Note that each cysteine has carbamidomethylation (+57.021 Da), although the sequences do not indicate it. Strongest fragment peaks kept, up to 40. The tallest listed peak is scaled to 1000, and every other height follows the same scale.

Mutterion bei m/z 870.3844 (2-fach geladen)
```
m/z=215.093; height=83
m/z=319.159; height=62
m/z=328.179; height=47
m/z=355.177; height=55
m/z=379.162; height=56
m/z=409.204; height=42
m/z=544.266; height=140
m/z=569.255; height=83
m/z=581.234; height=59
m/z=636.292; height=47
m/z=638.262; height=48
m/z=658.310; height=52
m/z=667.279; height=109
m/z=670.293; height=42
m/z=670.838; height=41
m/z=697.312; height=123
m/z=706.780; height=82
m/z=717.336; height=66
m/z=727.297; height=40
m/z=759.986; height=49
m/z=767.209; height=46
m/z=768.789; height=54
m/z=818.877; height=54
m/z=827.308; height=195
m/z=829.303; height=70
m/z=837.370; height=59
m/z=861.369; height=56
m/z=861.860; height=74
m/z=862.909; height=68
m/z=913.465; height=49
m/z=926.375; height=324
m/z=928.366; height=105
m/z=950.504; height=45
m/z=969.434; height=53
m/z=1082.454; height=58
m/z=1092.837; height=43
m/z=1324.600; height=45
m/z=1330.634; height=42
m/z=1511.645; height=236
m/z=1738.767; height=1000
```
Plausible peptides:
1) EVVTDNGVVCSCTN[Deamidated]GK (0.85)
Modified residues: deamidation on N14 | Chemical formula: C68H114N20O29S2 | Mass error: +2.3 ppm | Intensity explained: 39% | Bond coverage: 8 of 15 | Organism: Mus musculus
Ions assigned: 319.159 is y3, 544.266 is b5, 658.310 is b6, 667.279 is y6, 697.312 is b7-H2O, 706.780 is y13^2+, 827.308 is y7, 861.369 is precursor-H2O^2+, 861.860 is precursor-NH3^2+, 913.465 is b9, 926.375 is y8, 1082.454 is y10, 1511.645 is y14

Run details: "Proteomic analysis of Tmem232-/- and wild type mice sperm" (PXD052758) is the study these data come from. Origin (species): Mus musculus. Experimental condition: material: sperm from caudal epididymis; time: 8 weeks old; multiplexed genotypes: Tmem232 knockout and wild type. Digestion protease: trypsin. MS/MS acquired on timsTOF Pro. Charge deconvolution was applied to those fragments whose charge was readable.